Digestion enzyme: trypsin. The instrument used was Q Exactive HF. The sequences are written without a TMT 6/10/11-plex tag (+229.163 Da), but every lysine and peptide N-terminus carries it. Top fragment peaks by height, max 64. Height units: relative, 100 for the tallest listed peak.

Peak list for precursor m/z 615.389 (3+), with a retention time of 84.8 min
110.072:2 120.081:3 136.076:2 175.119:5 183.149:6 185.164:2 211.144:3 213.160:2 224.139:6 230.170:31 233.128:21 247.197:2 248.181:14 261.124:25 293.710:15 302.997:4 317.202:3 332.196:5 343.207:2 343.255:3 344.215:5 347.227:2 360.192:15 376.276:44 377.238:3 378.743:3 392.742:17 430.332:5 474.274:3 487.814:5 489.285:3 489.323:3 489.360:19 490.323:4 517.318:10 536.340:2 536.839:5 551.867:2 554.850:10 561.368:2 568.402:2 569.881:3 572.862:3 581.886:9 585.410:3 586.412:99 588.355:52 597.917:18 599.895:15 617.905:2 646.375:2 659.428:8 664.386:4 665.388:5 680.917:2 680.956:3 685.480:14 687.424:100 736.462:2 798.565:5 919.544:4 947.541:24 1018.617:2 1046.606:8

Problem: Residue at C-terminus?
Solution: It is lysine (K).

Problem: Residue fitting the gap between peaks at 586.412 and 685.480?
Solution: The spacing of 99.068 matches valine (V), whose residue mass is 99.068.

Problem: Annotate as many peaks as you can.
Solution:
ion	m/z
y1 +K	376.276
y2 +L	489.360
y3 +P	586.412
y3++	293.710
y4 +V	685.480
y5 +I	798.565
b1 +S	317.202
b3 +SL	517.318
b4 +A	588.355
b5 +V	687.424
b7 +PY	947.541
b8 +V	1046.606
y3-H2O	568.402
a3	489.323
a5	659.428
a7	919.544
a8	1018.617
int PL-CO	183.149
int VI-CO	185.164
int PL	211.144
int VI	213.160
int PY-CO	233.128
int PY	261.124
int VPY	360.192
imm(Y)	136.076
tag ion	230.170

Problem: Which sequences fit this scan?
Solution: SSLAVPYVIVPLK (firm)

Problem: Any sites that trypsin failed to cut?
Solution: No missed sites.

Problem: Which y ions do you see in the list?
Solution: y1, y2, y3, y4 and y5.

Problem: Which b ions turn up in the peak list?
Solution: b1, b3, b4, b5, b7 and b8.

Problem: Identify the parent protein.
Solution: Complement C3 (C3, A0A9L0RG95), residues 965 to 977.